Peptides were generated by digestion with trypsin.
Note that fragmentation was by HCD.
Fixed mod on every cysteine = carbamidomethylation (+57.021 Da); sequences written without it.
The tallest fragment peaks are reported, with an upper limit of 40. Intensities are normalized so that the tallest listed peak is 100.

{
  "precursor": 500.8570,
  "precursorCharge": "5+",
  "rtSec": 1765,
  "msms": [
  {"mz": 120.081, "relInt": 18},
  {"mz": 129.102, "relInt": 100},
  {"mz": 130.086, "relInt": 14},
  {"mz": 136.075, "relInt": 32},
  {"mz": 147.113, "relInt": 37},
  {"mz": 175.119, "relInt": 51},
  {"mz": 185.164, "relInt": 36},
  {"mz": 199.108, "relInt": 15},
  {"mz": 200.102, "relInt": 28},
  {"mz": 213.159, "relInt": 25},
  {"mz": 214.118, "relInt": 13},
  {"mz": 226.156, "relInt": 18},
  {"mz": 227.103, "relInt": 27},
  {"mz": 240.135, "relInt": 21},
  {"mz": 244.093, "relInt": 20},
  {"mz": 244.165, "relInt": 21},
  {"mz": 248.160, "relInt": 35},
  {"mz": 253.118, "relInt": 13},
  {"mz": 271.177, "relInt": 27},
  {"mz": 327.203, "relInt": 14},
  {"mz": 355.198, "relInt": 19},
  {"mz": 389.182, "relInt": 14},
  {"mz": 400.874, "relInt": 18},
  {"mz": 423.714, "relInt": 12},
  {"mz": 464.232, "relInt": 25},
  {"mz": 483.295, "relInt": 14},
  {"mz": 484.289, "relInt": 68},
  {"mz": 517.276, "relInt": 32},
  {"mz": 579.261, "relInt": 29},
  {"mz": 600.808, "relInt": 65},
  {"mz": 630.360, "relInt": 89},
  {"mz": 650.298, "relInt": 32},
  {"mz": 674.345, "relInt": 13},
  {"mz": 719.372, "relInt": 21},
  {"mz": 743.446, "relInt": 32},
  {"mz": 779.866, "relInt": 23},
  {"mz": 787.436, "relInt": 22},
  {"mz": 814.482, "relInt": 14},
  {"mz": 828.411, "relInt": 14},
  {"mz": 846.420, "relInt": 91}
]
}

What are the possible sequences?
1. KPYQLIAQDNEPEKPVADSETK [almost certain, 99%]

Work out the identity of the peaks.
129.102: y1-H2O | 130.086: y1-NH3 | 136.075: imm(Y) | 147.113: y1 | 199.108: int. EP-CO | 200.102: int. AQ | 226.156: b2 | 227.103: int. EP | 244.093: int. QD | 248.160: y2 | 355.198: int. PEK | 389.182: int. PYQ | 400.874: y11 3+ | 423.714: y8 2+ | 464.232: y4 | 517.276: b4 | 579.261: y5 | 600.808: y11 2+ | 630.360: b5 | 650.298: y6 | 743.446: b6 | 779.866: y14 2+ | 814.482: b7 | 828.411: y8-H2O | 846.420: y8